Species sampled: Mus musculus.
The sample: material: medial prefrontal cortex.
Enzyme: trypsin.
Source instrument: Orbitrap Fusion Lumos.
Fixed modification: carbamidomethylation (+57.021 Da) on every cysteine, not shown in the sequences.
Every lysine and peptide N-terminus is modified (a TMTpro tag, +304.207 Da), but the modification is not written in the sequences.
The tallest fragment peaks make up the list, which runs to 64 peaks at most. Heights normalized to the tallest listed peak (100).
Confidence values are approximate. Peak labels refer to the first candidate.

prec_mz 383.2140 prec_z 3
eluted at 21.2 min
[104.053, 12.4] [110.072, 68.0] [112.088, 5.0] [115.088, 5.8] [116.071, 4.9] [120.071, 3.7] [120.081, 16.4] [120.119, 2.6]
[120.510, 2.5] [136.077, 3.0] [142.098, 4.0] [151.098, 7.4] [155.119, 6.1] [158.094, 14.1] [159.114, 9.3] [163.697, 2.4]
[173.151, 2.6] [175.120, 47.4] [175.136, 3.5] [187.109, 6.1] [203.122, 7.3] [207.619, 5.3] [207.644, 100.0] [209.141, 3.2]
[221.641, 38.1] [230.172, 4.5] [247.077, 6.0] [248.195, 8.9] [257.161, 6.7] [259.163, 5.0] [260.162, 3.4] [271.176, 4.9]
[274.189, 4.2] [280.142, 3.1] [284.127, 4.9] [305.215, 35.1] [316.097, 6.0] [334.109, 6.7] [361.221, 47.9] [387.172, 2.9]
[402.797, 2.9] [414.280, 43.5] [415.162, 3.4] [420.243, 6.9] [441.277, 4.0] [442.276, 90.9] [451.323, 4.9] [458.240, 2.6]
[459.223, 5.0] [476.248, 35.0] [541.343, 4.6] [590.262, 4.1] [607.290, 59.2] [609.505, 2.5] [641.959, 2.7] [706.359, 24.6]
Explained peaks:
| m/z | ion |
|---|---|
| 175.120 | y1 |
| 274.189 | y2 |
| 361.221 | y3 |
| 476.248 | y4 |
| 607.290 | y5 |
| 706.359 | y6 |
| 442.276 | b1 |
| 221.641 | b1²⁺ |
| 541.343 | b2 |
| 271.176 | b2²⁺ |
| 158.094 | y1-NH3 |
| 257.161 | y2-NH3 |
| 458.240 | y4-H2O |
| 459.223 | y4-NH3 |
| 590.262 | y5-NH3 |
| 414.280 | a1 |
| 159.114 | int. SV-CO |
| 187.109 | int. SV |
| 247.077 | int. MD |
| 316.097 | int. MDS-H2O |
| 334.109 | int. MDS |
| 104.053 | immonium M |
| 110.072 | immonium H |
| 112.088 | immonium R-NH3 |
| 305.215 | intact tag |
Best candidate: HVMDSVR
Conf.: 0.99
Modified residues: only the fixed ones
Calculated mass: 1146.6140 Da
Intensity explained: 71%
Bond coverage: 6 of 6
Source protein: Tetratricopeptide repeat protein 5 (Ttc5, Q99LG4)
Species: Mus musculus
Order taken from the database: none